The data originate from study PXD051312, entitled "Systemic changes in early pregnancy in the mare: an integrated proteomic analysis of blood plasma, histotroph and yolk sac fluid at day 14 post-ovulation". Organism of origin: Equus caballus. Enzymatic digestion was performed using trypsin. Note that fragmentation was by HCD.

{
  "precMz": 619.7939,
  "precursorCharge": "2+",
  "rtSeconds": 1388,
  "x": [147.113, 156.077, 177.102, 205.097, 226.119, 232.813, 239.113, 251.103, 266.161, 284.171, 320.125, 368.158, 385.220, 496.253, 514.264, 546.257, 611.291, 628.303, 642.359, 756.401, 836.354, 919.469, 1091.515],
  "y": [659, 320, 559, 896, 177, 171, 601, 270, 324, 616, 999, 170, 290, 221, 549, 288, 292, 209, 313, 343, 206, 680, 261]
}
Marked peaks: y1 +K (147.113), y2 +H (284.171), y3 +T (385.220), y4 +E (514.264), y5 +K (642.359), y6 +N (756.401), y7 +Y (919.469), y9 +GD (1091.515), y9^2 (546.257), b2 +FG (205.097), b3 +D (320.125), y2-H2O (266.161), y4-H2O (496.253), b7-H2O (836.354), a2 (177.102), internal TH (239.113), internal ETH (368.158)
Peptide candidates:
#1 FGDYNKETHK, probability 0.99
PTMs: none; Calculated mass: 1237.5728 Da; Precursor error: +0.4 ppm; Bond coverage: 9 of 9; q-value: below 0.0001; Source protein: Ezrin (EZR, F7BPT4); Precursor neutral mass: 1237.573 Da